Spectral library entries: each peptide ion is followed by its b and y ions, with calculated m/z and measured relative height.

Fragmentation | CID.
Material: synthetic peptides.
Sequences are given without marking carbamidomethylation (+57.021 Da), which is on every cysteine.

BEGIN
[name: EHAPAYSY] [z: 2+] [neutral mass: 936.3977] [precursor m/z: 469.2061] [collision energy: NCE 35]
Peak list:
182.081[66] "y1"
269.113[73] "y2"
335.153[1] "b6^2+"
338.146[10] "b3"
378.669[66] "b7^2+"
404.685[89] "y7^2+"
432.177[10] "y3"
506.236[11] "b5"
600.266[9] "y5"
669.299[76] "b6"
671.304[2] "y6"
756.331[100] "b7"
END

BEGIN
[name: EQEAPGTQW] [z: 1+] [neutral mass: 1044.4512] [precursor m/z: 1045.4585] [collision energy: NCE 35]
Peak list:
588.278[100] "y5"
659.315[17] "y6"
713.310[5] "b7"
788.357[3] "y7"
841.369[24] "b8"
END

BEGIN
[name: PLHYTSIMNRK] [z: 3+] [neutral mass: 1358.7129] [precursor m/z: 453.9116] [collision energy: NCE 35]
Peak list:
211.144[7] "b2"
274.652[5] "y4^2+"
306.661[3] "b5^2+"
331.194[4] "y5^2+"
348.203[6] "b3"
350.177[3] "b6^2+"
374.710[3] "y6^2+"
406.719[2] "b7^2+"
417.257[14] "y3"
425.234[27] "y7^2+"
506.766[22] "y8^2+"
511.266[3] "b4"
548.297[22] "y4"
575.295[100] "y9^2+"
607.311[2] "b10^2+"
612.314[2] "b5"
631.837[14] "y10^2+"
661.381[3] "y5"
699.346[5] "b6"
748.413[4] "y6"
812.430[2] "b7"
849.461[3] "y7"
END